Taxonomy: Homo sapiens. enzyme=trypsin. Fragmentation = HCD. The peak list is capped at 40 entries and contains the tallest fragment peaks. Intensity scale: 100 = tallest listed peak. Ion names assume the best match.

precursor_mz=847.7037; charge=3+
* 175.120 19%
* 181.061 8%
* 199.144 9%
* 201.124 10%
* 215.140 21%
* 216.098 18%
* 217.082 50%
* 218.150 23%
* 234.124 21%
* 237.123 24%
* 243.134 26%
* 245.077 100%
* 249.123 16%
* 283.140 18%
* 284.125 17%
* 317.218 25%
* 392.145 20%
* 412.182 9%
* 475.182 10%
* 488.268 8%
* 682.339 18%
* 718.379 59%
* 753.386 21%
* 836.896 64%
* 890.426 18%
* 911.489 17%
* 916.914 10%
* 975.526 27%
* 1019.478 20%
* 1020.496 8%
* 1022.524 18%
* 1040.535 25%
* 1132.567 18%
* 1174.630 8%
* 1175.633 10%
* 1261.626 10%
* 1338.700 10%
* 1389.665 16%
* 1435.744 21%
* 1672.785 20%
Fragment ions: 218.150 is y2, 317.218 is y3, 682.339 is y6, 753.386 is y7, 890.426 is y8, 1019.478 is y9, 1132.567 is y10, 1389.665 is y12, 1672.785 is y15, 836.896 is y15++, 916.914 is y16++, 245.077 is b2, 392.145 is b3, 201.124 is y2-NH3, 475.182 is b4-H2O, 217.082 is a2, 215.140 is internal EI-CO, 216.098 is internal TN, 243.134 is internal EI, 249.123 is internal FT, 284.125 is internal PAD, 412.182 is internal PADQ
Proposed peptide: DEFTNTC[Carbamidomethyl]PADQEIEHAYSDVAK via the M+1 peak (strong)
Calculated mass: 2539.0809 Da | Matched intensity: 63% | From protein: Chloride intracellular channel protein 6 (CLIC6, Q96NY7) | Residues: 680-701 | Species: Homo sapiens | Order not shown by the fragments: D1-E2, T4-T6, P8-D10, Q11-E12, Y17-D19, A21-K22